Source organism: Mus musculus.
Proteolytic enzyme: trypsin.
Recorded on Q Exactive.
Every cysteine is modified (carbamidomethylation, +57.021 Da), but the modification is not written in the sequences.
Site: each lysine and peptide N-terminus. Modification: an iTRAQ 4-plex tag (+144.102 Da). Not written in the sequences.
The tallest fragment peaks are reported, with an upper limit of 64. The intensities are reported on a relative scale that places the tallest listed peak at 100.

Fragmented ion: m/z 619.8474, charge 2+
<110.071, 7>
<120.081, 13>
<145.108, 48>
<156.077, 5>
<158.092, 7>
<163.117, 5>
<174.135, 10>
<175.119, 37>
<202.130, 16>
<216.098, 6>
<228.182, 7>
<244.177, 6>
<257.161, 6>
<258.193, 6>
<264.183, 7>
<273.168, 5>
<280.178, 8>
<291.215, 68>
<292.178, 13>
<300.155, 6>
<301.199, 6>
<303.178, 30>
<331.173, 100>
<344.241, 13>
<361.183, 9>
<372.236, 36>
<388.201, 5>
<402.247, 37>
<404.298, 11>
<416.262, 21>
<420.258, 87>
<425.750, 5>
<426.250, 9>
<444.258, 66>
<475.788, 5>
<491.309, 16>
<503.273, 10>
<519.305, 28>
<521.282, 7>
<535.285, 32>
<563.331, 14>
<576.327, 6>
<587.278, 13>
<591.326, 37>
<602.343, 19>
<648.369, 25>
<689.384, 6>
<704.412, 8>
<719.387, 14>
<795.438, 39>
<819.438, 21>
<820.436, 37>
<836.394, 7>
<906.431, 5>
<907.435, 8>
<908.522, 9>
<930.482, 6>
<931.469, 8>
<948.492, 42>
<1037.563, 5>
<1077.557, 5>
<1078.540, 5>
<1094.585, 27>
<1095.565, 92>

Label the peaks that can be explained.
291.215 = y1; 420.258 = y2; 535.285 = y3; 648.369 = y4; 795.438 = y5; 908.522 = y6; 1037.563 = y7; 202.130 = b1; 331.173 = b2; 444.258 = b3; 591.326 = b4; 704.412 = b5; 819.438 = b6; 402.247 = y2-18; 426.250 = b3-18; 174.135 = a1; 303.178 = a2; 416.262 = a3; 563.331 = a4; 120.081 = imm. F; 145.108 = tag ion

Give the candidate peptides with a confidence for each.
GEIFLDEK 99%

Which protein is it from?
Peroxiredoxin-like 2A (Prxl2a, Q9CYH2), residues 119 to 126.

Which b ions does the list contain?
b1, b2, b3, b4, b5 and b6.

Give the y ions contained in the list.
y1, y2, y3, y4, y5, y6 and y7.

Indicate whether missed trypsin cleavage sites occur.
None.